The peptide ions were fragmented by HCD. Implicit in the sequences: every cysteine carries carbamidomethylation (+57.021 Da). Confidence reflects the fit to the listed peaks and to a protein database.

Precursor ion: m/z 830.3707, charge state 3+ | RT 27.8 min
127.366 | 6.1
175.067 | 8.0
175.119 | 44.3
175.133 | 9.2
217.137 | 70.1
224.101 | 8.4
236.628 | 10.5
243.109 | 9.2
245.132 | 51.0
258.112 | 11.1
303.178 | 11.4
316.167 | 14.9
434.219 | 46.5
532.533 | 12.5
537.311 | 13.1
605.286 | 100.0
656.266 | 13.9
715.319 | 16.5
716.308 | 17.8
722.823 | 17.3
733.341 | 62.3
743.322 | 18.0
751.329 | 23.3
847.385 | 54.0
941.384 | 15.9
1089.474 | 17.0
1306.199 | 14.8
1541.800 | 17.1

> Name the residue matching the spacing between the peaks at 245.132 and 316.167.
The residue matching the gap of 71.035 is alanine (A), residue mass 71.037.

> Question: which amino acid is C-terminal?
Arginine, R.

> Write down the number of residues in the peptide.
23 residues.

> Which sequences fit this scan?
1. MLASQQNQSGPSGNNQNQGNMQR (confidence 99%)

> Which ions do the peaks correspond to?
y1	175.119
a2	217.137
QN internal	243.109
b2	245.132
y2	303.178
b3	316.167
y3	434.219
y5	605.286
y6-17	716.308
y13(2+)	722.823
y6	733.341
y14(2+)	751.329
y7	847.385
y9	1089.474

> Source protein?
TAR DNA-binding protein 43 (TARDBP, Q13148), residues 339 to 361.